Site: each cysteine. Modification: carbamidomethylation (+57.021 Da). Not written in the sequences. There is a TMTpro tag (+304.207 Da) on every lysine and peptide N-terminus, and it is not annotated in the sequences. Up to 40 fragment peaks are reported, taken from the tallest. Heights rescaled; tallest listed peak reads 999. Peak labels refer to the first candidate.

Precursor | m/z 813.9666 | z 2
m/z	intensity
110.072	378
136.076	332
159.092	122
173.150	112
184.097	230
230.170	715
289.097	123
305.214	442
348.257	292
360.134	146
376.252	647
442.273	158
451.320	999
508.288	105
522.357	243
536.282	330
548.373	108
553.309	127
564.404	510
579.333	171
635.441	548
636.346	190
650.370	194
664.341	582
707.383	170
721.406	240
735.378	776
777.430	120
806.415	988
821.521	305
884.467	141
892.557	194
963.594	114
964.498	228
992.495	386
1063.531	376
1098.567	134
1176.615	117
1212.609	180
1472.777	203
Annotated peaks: 451.320 (y1 +K); 564.404 (y2 +L); 635.441 (y3 +A); 821.521 (y4 +W); 892.557 (y5 +A); 963.594 (y6 +A); 376.252 (b1 +A); 536.282 (b2 +C); 664.341 (b3 +Q); 735.378 (b4 +A); 806.415 (b5 +A); 992.495 (b6 +W); 1063.531 (b7 +A); 1176.615 (b8 +L); 348.257 (a1); 508.288 (a2); 636.346 (a3); 707.383 (a4); 964.498 (a6); 289.097 (internal CQ); 360.134 (internal CQA); 159.092 (immonium W); 305.214 (tag ion)
Assignment: ACQAAWALK
ID confidence: 99%
Elemental formula: C61[13C]14H121N15[15N]4O18S
Theoretical neutral mass: 1625.9209 Da
Cleavages seen: 8 of 8
From protein: Long-chain fatty acid transport protein 5 (SLC27A5, Q9Y2P5)
Residues: 152-160
Species: Homo sapiens
Precursor neutral mass: 1625.919 Da

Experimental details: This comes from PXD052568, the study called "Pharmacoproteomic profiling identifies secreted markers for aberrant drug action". The specimen is from Homo sapiens. Sample conditions: strain: HepaRG. Digestion was done with trypsin.